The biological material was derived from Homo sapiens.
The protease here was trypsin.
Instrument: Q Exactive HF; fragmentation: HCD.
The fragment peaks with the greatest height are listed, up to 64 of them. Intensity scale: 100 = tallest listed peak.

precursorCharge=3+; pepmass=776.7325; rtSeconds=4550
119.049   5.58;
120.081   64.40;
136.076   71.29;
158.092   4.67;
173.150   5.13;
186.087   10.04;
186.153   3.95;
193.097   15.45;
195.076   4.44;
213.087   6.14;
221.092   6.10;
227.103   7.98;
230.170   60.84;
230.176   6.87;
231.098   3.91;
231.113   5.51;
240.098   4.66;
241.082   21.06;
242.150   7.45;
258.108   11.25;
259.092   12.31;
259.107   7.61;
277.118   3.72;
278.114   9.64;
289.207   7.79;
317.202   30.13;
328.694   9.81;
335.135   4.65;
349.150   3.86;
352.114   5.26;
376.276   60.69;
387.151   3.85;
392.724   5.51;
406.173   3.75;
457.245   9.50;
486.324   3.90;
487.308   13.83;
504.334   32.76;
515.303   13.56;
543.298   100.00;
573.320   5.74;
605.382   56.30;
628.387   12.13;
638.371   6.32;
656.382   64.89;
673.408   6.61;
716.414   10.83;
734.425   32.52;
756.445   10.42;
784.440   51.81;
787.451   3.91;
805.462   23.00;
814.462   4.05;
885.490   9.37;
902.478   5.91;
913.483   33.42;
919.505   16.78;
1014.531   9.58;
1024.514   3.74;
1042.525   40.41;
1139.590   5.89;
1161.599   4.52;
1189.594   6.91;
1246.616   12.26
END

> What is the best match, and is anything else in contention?
[TMT6plex]-SPELQEEFGYNAETQK[TMT6plex] (high, 99%)

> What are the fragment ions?
376.276 [y1+ +K[TMT6plex]], 504.334 [y2+ +Q], 605.382 [y3+ +T], 734.425 [y4+ +E], 805.462 [y5+ +A], 919.505 [y6+ +N], 1139.590 [y8+ +GY], 317.202 [b1+ +[TMT6plex]-S], 543.298 [b3+ +PE], 656.382 [b4+ +L], 784.440 [b5+ +Q], 913.483 [b6+ +E], 1042.525 [b7+ +E], 1189.594 [b8+ +F], 1246.616 [b9+ +G], 486.324 [y2-H2O+], 487.308 [y2-NH3+], 716.414 [y4-H2O+], 787.451 [y5-H2O+], 902.478 [y6-NH3+], 638.371 [b4-H2O+], 1024.514 [b7-H2O+], 289.207 [a1+], 515.303 [a3+], 628.387 [a4+], 756.445 [a5+], 885.490 [a6+], 1014.531 [a7+], 1161.599 [a8+], 158.092 [int(NA-CO)], 186.087 [int(NA)], 193.097 [int(GY-CO)], 213.087 [int(ET-H2O)], 221.092 [int(GY)], 227.103 [int(PE)], 231.098 [int(ET)], 240.098 [int(QE-H2O)], 241.082 [int(EE-H2O)], 242.150 [int(LQ)], 258.108 [int(QE)], 259.092 [int(EE)], 259.107 [int(EF-H2O)], 277.118 [int(EF)], 278.114 [int(YN)], 335.135 [int(GYN)], 349.150 [int(YNA)], 387.151 [int(QEE)], 406.173 [int(GYNA)], 120.081 [Imm-F], 136.076 [Imm-Y], 230.170 [whole tag]

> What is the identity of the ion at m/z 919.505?
Peak m/z 919.505 -> y6+: the last 6 residues (NAETQK), charge 1+.

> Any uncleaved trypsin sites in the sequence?
The peptide contains none.